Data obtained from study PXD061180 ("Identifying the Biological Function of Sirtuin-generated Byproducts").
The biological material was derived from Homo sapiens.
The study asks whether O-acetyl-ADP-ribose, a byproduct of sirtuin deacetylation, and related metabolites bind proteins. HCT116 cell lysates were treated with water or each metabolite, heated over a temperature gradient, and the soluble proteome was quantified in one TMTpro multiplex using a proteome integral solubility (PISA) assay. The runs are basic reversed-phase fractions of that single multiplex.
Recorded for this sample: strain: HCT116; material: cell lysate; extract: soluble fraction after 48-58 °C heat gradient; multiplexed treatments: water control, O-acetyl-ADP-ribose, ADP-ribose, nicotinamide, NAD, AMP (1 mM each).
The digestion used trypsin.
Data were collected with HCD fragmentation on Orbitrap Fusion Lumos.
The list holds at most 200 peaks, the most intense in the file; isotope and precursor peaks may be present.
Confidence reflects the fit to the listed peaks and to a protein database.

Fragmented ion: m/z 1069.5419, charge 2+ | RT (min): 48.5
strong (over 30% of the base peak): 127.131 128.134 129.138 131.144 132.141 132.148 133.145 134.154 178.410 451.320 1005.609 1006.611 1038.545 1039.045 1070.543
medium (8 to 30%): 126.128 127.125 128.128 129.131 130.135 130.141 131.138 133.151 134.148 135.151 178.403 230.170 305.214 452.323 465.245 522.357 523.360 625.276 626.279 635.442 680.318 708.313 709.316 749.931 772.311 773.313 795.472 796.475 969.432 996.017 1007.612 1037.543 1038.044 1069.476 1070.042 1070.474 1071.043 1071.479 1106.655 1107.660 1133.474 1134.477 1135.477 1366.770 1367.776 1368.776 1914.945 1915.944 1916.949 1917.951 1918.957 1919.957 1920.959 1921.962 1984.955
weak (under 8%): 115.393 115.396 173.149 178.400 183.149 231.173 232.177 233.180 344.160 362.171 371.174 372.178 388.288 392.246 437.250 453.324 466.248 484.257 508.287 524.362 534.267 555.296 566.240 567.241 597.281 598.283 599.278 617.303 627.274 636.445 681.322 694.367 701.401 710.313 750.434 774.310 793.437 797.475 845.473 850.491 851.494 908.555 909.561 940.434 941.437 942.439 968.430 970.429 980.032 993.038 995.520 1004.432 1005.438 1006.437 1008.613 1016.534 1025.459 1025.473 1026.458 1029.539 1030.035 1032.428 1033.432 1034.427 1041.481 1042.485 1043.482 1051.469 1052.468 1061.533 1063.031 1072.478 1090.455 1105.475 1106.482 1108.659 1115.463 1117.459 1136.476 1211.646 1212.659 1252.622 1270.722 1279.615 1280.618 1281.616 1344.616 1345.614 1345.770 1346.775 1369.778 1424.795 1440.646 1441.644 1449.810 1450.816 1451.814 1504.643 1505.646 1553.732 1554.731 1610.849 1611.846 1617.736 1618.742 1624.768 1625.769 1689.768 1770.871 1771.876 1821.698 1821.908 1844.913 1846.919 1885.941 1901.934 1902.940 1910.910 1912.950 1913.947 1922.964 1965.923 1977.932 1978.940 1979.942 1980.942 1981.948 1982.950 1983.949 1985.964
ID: [TMTpro]-C[Carbamidomethyl]C[Carbamidomethyl]M[Oxidation]PYTPIC[Carbamidomethyl]IAK[TMTpro]
Probability correct: 99%
Mods: a TMTpro tag on the N-terminus, carbamidomethylation on C1, carbamidomethylation on C2, oxidation on M3, carbamidomethylation on C9 and a TMTpro tag on K12
Calculated monoisotopic mass: 2137.0689 Da
Intensity explained: 59%
Bonds covered: 10 of 11
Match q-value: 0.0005
Protein match: Xaa-Pro aminopeptidase 1 (XPNPEP1, Q9NQW7)
Taxon: Homo sapiens
Assigned peaks:
- 1005.609: y6
- 1006.611: y6 13C
- 132.141: reporter ion
- 133.145: reporter ion
- 129.138: reporter ion
- 451.320: y1
- 131.144: reporter ion
- 127.131: reporter ion
- 132.148: reporter ion
- 134.154: reporter ion
- 128.134: reporter ion
- 133.151: reporter ion
- 130.141: reporter ion
- 129.131: reporter ion
- 131.138: reporter ion
- 522.357: y2
- 134.148: reporter ion
- 130.135: reporter ion
- 135.151: reporter ion
- 126.128: reporter ion
- 128.128: reporter ion
- 127.125: reporter ion
- 1007.612: y6 13C2
- 1069.476: b6-CH4SO
- 625.276: b2
- 795.472: y4
- 708.313: b3-CH4SO
- 1367.776: y9 13C
- 1366.770: y9
- 465.245: b1
- 1368.776: y9 13C2
- 1071.479: b6-CH4SO 13C2
- 796.475: y4 13C
- 772.311: b3
- 305.214: whole tag
- 1070.474: b6-CH4SO 13C
- 1134.477: b6 13C
- 1135.477: b6 13C2
- 1107.660: y7 13C
- 523.360: y2 13C
- 635.442: y3
- 1106.655: y7
- 1133.474: b6
- 1037.543: prec-CH4SO++
- 773.313: b3 13C
- 452.323: y1 13C
- 626.279: b2 13C
- 709.316: b3-CH4SO 13C
- 968.430: b5-CH4SO
- 1034.427: b5 13C2
- 1108.659: y7 13C2
- 597.281: a2
- 1033.432: b5 13C
- 1032.428: b5
- 774.310: b3 13C2
- 710.313: b3-CH4SO 13C2
- 371.174: PIC[Carbamidomethyl] internal
- 1280.618: b8-CH4SO 13C
- 636.445: y3 13C
- 1281.616: b8-CH4SO 13C2
- 466.248: b1 13C
- 1279.615: b8-CH4SO
- 797.475: y4 13C2
- 437.250: a1
- 1004.432: a5
- 1005.438: a5 13C
- 524.362: y2 13C2
- 1008.613: y6 13C3
- 598.283: a2 13C
- 1369.778: y9 13C3
- 1072.478: b6-CH4SO 13C3
- 1006.437: a5 13C2
- 344.160: PYT-H2O internal
- 484.257: PIC[Carbamidomethyl]I internal
- 1106.482: a6 13C
- 362.171: PYT internal
- 1136.476: b6 13C3
- 453.324: y1 13C2
- 908.555: y5
- 1115.463: b6-H2O
- 372.178: PIC[Carbamidomethyl] internal 13C
- 1105.475: a6
- 909.561: y5 13C
- 555.296: PIC[Carbamidomethyl]IA internal
- 1449.810: y10-CH4SO